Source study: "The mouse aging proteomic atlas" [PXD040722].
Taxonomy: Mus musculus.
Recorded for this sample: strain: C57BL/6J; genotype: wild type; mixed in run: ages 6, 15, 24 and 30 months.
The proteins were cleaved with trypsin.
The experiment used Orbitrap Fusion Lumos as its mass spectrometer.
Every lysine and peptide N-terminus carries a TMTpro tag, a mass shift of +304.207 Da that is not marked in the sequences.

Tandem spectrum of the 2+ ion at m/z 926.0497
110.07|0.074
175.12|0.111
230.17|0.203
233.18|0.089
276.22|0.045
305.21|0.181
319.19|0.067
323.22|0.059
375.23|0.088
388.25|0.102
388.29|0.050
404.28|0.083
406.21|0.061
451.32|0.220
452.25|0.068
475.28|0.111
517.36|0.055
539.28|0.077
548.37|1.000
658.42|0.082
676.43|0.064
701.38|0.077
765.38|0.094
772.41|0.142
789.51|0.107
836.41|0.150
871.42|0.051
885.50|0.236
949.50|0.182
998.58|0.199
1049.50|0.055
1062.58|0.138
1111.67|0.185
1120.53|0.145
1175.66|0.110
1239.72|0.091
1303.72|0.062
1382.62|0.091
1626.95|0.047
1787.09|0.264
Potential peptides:
1. M[Oxidation]SPEALILQPK [0.99]
Precursor mass error: +0.9 ppm | Explained intensity: 67% | Cleavages seen: 9 of 10 | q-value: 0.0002 | Protein match: TBC1 domain family member 22A (Tbc1d22a, Q8R5A6) | Precursor neutral mass: 1850.085 Da | Residues whose order the peaks leave open: P3-E4
Ion assignments:
451.32 → y1
548.37 → y2
676.43 → y3
789.51 → y4
452.25 → b1
539.28 → b2
765.38 → b4
836.41 → b5
949.50 → b6
1062.58 → b7
1175.66 → b8
1303.72 → b9
658.42 → y3-H2O
475.28 → b2-CH4SO
701.38 → b4-CH4SO
772.41 → b5-CH4SO
885.50 → b6-CH4SO
998.58 → b7-CH4SO
1111.67 → b8-CH4SO
1239.72 → b9-CH4SO
305.21 → intact tag